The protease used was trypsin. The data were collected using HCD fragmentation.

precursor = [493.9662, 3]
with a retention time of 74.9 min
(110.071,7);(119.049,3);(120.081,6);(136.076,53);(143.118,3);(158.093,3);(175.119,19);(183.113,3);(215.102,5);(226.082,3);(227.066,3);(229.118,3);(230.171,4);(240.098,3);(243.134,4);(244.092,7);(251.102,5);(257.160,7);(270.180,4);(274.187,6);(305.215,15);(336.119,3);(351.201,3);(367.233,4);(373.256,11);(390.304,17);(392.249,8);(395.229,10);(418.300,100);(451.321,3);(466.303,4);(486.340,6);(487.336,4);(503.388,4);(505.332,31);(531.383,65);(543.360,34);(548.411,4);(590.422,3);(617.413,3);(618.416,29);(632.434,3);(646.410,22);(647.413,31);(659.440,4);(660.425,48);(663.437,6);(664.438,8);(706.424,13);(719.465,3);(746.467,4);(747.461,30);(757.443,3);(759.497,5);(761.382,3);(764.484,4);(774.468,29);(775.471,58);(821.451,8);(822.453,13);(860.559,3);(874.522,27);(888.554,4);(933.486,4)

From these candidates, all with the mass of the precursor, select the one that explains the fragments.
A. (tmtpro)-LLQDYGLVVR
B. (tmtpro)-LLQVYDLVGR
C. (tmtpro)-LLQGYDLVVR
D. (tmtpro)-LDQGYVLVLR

Answer: A
The number of matched b and y ions is 11 for A, 5 for B, 8 for C and 2 for D.

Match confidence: 0.99
Fragment matches: {"418.300": "b1", "531.383": "b2", "136.076": "Y immonium", "543.360": "y5", "774.468": "b4", "175.119": "y1", "390.304": "a1", "305.215": "intact tag", "706.424": "y6", "373.256": "y3", "821.451": "y7", "244.092": "int(QD)", "257.160": "y2-NH3", "486.340": "y4", "274.187": "y2", "503.388": "a2", "659.440": "b3", "270.180": "int(GLV)", "336.119": "int(DYG)", "757.443": "b4-NH3", "158.093": "y1-NH3"}